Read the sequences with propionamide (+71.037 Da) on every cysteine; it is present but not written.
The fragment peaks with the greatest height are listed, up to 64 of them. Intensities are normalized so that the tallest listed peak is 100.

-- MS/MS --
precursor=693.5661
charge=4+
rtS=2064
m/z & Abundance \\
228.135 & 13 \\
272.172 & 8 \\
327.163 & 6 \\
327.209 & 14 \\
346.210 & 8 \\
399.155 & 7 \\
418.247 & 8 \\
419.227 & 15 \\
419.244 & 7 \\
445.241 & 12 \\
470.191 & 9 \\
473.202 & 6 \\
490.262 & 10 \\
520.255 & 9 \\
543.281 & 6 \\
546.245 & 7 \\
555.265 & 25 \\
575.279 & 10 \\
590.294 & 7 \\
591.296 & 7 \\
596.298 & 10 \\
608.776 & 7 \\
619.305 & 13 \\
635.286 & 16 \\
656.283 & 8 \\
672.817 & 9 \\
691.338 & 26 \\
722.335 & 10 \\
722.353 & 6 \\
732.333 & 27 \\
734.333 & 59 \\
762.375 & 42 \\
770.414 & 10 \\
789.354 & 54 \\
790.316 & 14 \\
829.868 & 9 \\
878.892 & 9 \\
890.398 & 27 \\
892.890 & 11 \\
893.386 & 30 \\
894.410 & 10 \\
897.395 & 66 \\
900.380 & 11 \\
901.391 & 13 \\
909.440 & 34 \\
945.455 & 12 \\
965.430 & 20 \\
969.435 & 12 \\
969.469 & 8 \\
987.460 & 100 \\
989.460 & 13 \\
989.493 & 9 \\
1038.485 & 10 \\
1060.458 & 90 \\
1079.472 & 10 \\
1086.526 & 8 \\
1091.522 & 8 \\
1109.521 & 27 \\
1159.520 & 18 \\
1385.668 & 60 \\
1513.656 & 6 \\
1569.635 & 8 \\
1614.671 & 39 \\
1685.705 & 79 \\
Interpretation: SSEKNEDFAAHPGEDAVPTGPDCQAK 99%
Formula: C115H175N33O45S; Explained intensity: 42%; Bonds covered: 13 of 25; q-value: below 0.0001; From protein: A-kinase anchor protein 12 (AKAP12, Q02952); Protein positions: 1457-1482; Species: Homo sapiens; Measured neutral mass: 2770.235 Da
What each peak is: y(3) 346.210, internal PGEDA 470.191, y(4) 520.255, b(5) 546.245, b(11)^2 608.776, y(5) 635.286, y(6) 732.333, y(7) 789.354, b(7) 790.316, y(8) 890.398, b(17)^2 892.890, y(9)-H2O 969.435, y(9) 987.460, b(21)-NH3^2 1060.458, b(10) 1079.472, y(10) 1086.526, b(15) 1614.671, b(16) 1685.705

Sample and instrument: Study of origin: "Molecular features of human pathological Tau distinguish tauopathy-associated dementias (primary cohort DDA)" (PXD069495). Taxonomy: Homo sapiens. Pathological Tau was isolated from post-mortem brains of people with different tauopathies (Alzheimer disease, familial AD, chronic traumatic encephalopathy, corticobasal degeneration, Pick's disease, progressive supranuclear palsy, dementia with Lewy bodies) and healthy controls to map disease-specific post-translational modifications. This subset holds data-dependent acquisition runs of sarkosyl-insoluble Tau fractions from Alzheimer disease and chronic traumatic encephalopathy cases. Sample conditions: material: cerebral cortex; clinical group: chronic traumatic encephalopathy; extract: sarkosyl-insoluble fraction. Digestion enzyme: trypsin. Run on timsTOF Pro.